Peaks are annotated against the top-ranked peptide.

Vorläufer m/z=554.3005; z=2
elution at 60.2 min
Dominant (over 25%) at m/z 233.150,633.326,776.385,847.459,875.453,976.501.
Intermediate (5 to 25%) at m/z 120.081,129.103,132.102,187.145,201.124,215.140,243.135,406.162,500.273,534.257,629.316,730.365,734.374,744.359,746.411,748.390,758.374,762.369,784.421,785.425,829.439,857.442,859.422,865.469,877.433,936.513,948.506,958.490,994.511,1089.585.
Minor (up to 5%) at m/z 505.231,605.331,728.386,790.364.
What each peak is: 132.10 -> y1 +L; 233.15 -> y2 +T; 865.47 -> y7; 994.51 -> y8 +E; 243.14 -> b2 +LE; 500.27 -> b4 +KE; 629.32 -> b5 +E; 776.39 -> b6 +F; 875.45 -> b7 +V; 976.50 -> b8 +T; 847.46 -> y7-H2O; 758.37 -> b6-H2O; 857.44 -> b7-H2O; 958.49 -> b8-H2O; 215.14 -> a2; 748.39 -> a6; 948.51 -> a8; 201.12 -> internal-VT; 406.16 -> internal-EEF; 505.23 -> internal-EEFV; 534.26 -> internal-KEEF; 120.08 -> immonium F
Putative peptide: LEKEEFVTL, probability 99%
PTMs: none | Calculated mass: 1106.5859 Da | Mass error: +0.5 ppm | Matched intensity: 76% | Cleavages seen: 7 of 8 | Organism: Homo sapiens | Observed mass: 1106.586 Da | Order not shown by the fragments: K3-E4

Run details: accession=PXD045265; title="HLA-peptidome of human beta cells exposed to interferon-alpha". Species of origin: Homo sapiens. Recorded for this sample: strain: ECN90 beta-cell line; material: pancreatic beta cells; treatment: interferon-alpha; fraction: odd HPLC fractions pool. Which protease was used? None; the peptides were measured undigested. Instrument: Q Exactive HF.